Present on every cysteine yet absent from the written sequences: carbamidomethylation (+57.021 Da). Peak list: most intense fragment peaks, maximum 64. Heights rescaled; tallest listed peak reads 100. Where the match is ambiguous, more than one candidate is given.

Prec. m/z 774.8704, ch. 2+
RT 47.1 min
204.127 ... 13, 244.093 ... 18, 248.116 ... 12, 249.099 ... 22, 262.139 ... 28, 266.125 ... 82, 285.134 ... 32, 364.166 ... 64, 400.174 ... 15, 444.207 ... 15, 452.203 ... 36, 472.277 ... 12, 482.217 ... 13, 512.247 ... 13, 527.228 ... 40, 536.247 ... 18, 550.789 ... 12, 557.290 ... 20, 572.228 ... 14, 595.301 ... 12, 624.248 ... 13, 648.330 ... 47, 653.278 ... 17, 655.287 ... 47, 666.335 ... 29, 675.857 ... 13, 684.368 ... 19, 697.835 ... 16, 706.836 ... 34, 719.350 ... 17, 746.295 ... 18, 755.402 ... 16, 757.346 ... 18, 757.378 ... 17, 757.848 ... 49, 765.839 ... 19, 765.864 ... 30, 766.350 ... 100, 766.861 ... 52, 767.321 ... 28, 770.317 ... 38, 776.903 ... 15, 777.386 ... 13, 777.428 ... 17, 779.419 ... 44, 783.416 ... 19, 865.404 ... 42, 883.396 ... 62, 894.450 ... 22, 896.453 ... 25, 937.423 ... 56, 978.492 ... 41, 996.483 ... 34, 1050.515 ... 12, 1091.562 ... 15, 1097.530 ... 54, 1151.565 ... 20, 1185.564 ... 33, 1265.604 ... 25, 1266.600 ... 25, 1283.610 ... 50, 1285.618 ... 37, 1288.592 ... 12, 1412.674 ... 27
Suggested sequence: HQWTILDQYCGK
Probability correct: 0.99
Modified residues: only the fixed ones; Chemical formula: C69H101N19O20S; Calculated mass: 1547.7191 Da; Precursor mass error: +4.6 ppm; Explained intensity: 50%; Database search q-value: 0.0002; Precursor neutral mass: 1547.726 Da
Fragment annotation:
204.127 ... 13 ?, 244.093 ... 18 int DQ, 248.116 ... 12 b2-H2O+, 249.099 ... 22 b2-NH3+, 262.139 ... 28 ?, 266.125 ... 82 b2+, 285.134 ... 32 ?, 364.166 ... 64 y3+, 400.174 ... 15 ?, 444.207 ... 15 ?, 452.203 ... 36 b3+, 472.277 ... 12 ?, 482.217 ... 13 ?, 512.247 ... 13 ?, 527.228 ... 40 y4+, 536.247 ... 18 ?, 550.789 ... 12 ?, 557.290 ... 20 ?, 572.228 ... 14 ?, 595.301 ... 12 ?, 624.248 ... 13 ?, 648.330 ... 47 b5-H2O+, 653.278 ... 17 ?, 655.287 ... 47 y5+, 666.335 ... 29 b5+, 675.857 ... 13 ?, 684.368 ... 19 ?, 697.835 ... 16 ?, 706.836 ... 34 ?, 719.350 ... 17 ?, 746.295 ... 18 ?, 755.402 ... 16 ?, 757.346 ... 18 ?, 757.378 ... 17 ?, 757.848 ... 49 ?, 765.839 ... 19 ?, 765.864 ... 30 p-H2O++, 766.350 ... 100 p-NH3++, 766.861 ... 52 ?, 767.321 ... 28 ?, 770.317 ... 38 y6+, 776.903 ... 15 ?, 777.386 ... 13 ?, 777.428 ... 17 ?, 779.419 ... 44 b6+, 783.416 ... 19 ?, 865.404 ... 42 ?, 883.396 ... 62 y7+, 894.450 ... 22 b7+, 896.453 ... 25 ?, 937.423 ... 56 ?, 978.492 ... 41 ?, 996.483 ... 34 y8+, 1050.515 ... 12 ?, 1091.562 ... 15 ?, 1097.530 ... 54 y9+, 1151.565 ... 20 ?, 1185.564 ... 33 b9+, 1265.604 ... 25 y10-H2O+, 1266.600 ... 25 y10-H2O+ iso1, 1283.610 ... 50 y10+, 1285.618 ... 37 ?, 1288.592 ... 12 ?, 1412.674 ... 27 ?
Probable second peptide in the scan: HFNTLGINEFDDK/2 at m/z 775.37, with 262.139 [y2+] | 285.134 [b2+] | 653.278 [y5+] | 767.321 [y6+] | 783.416 [b7+] | 937.423 [y8+] | 1050.515 [y9+] | 1151.565 [y10+] | 1288.592 [b11+] | 1412.674 [y12+]

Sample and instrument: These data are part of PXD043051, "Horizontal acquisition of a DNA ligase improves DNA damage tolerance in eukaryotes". Taxonomy: Adineta vaga. Proteolysis was carried out with trypsin. Instrument = timsTOF Pro.